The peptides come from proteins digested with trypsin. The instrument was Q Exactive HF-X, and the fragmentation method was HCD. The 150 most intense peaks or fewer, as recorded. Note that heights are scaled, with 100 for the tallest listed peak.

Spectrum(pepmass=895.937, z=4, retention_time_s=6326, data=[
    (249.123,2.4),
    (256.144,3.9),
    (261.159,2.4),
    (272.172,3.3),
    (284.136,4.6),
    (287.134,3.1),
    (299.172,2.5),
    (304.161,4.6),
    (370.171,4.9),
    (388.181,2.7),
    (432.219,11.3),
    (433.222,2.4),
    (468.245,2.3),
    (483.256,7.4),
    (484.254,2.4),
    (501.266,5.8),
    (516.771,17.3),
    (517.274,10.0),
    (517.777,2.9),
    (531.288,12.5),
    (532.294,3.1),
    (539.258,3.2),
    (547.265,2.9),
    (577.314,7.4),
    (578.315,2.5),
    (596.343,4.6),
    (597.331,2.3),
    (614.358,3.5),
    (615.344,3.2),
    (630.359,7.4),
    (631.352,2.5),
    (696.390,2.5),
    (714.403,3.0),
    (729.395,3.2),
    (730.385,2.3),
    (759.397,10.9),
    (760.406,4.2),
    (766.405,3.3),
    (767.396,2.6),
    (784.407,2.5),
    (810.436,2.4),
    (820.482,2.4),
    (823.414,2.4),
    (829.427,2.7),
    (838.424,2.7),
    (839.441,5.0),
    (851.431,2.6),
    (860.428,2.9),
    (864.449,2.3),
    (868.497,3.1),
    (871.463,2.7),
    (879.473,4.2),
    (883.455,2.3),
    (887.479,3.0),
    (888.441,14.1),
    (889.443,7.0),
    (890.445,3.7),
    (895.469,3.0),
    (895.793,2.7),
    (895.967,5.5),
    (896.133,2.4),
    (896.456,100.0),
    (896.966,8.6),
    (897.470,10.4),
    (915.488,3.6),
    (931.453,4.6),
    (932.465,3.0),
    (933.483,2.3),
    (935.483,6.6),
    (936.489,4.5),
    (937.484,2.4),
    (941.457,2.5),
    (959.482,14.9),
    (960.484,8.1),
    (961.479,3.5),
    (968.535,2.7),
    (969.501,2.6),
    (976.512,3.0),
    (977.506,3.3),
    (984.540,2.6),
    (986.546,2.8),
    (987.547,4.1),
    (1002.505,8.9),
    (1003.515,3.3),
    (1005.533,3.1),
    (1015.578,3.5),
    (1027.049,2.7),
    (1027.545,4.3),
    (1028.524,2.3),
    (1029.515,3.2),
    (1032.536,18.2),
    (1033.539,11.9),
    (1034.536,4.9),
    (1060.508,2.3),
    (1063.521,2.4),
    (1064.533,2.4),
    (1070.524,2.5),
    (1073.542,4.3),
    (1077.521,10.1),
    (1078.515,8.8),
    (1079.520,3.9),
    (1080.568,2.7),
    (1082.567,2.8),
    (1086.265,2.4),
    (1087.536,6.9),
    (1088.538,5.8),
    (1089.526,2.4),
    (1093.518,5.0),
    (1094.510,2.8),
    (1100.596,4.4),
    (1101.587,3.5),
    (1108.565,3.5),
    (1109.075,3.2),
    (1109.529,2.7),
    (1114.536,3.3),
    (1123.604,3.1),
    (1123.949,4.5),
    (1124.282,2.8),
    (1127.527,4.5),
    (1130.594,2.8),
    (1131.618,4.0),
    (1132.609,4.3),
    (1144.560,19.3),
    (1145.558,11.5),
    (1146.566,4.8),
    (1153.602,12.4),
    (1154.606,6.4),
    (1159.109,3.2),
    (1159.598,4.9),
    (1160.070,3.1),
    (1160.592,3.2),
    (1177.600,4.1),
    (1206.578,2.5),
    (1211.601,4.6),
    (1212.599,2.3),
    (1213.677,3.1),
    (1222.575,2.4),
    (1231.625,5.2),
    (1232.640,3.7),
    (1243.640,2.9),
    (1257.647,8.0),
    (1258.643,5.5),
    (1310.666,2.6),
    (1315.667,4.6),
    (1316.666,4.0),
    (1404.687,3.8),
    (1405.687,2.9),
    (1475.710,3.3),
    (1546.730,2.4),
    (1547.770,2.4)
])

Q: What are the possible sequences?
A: ASGATILSTLANLEGEETFEAAM(ox)LGQAEEVVQER [0.99]

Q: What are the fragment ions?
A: y2 = 304.161 | y3 = 432.219 | y4 = 531.288 | y5 = 630.359 | y6 = 759.397 | y7 = 888.441 | y8 = 959.482 | y9 = 1087.536 | y10 = 1144.560 | y11 = 1257.647 | y12 = 1404.687 | y13 = 1475.710 | y14 = 1546.730 | b4 = 287.134 | b5 = 388.181 | b6 = 501.266 | b7 = 614.358 | b11 = 986.546 | b12 = 1100.596 | b13 = 1213.677 | y8-H2O = 941.457 | y9-NH3 = 1070.524 | y10-NH3 = 1127.527 | b5-H2O = 370.171 | b6-H2O = 483.256 | b7-H2O = 596.343 | b11-H2O = 968.535 | LAN internal = 299.172 | y3 iso1 = 433.222 | y4 iso1 = 532.294 | y6 iso1 = 760.406 | y7 iso1 = 889.443 | y7 iso2 = 890.445 | y8 iso1 = 960.484 | y8 iso2 = 961.479 | y9 iso1 = 1088.538 | y10 iso1 = 1145.558 | y10 iso2 = 1146.566 | y11 iso1 = 1258.643 | y12 iso1 = 1405.687

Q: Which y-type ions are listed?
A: y2, y3, y4, y5, y6, y7, y8, y9, y10, y11, y12, y13 and y14.

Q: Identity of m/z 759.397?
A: The signal at m/z 759.397 is annotated y6: the last 6 residues (EVVQER), charge 1+.

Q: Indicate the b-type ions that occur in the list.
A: b4, b5, b6, b7, b11, b12 and b13.